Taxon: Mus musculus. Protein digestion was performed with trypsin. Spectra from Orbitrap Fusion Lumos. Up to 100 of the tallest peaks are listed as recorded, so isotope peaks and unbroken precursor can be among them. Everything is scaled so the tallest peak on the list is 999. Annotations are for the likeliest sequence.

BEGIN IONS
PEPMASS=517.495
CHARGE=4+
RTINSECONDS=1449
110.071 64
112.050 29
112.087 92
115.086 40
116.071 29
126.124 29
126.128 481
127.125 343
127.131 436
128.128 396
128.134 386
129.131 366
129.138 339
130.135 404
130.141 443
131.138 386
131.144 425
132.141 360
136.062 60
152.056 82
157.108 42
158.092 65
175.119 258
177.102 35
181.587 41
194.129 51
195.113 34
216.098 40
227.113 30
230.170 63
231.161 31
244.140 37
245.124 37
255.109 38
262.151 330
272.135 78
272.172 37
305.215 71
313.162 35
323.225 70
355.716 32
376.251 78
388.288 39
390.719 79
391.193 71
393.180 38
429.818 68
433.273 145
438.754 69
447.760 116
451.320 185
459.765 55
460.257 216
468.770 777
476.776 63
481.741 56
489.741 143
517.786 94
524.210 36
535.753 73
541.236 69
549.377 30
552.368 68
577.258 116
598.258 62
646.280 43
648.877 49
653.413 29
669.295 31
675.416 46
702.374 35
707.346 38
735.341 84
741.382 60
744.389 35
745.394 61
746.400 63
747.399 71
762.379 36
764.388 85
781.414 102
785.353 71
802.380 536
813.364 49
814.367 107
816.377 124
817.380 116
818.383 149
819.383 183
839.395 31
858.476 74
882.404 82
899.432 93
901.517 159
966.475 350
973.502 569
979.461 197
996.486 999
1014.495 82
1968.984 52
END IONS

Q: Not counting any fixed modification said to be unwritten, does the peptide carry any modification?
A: Yes, record a TMTpro tag on the N-terminus and phosphorylation on S10.

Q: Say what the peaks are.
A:
- y1 +R, 175.119
- y2 +S, 262.151
- y3 +E, 391.193
- y5 +GE, 577.258
- y6+++ +R, 245.124
- b1 +(+304.21)-A, 376.251
- b2 +G, 433.273
- b5 +PGD, 702.374
- b6 +R, 858.476
- b7 +D, 973.502
- y1-H2O, 157.108
- y1-NH3, 158.092
- y2-H2O, 244.140
- y7-H3PO4, 802.380
- y8-H3PO4, 899.432
- y9-H3PO4, 996.486
- internal-PGDRD, 541.236
- immonium R-NH3, 112.087
- whole tag, 305.215
- reporter ion, 126.124
- reporter ion, 126.128
- reporter ion, 127.125
- reporter ion, 127.131
- reporter ion, 128.128
- reporter ion, 128.134
- reporter ion, 129.131
- reporter ion, 129.138
- reporter ion, 130.135
- reporter ion, 130.141
- reporter ion, 131.138
- reporter ion, 131.144
- reporter ion, 132.141

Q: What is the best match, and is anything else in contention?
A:
  (+304.21)-AGPGDRDPPS(+79.97)RGEESR	almost certain, 99%

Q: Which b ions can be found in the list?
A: b1, b2, b5, b6 and b7.

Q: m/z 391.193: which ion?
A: You are looking at y3 at m/z 391.193, which corresponds to the last 3 residues (ESR), charge 1+.

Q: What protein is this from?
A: RNA-binding protein FXR2 (Fxr2, Q9WVR4), residues 468 to 483.

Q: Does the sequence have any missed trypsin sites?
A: 2 in total, after R6 and R11.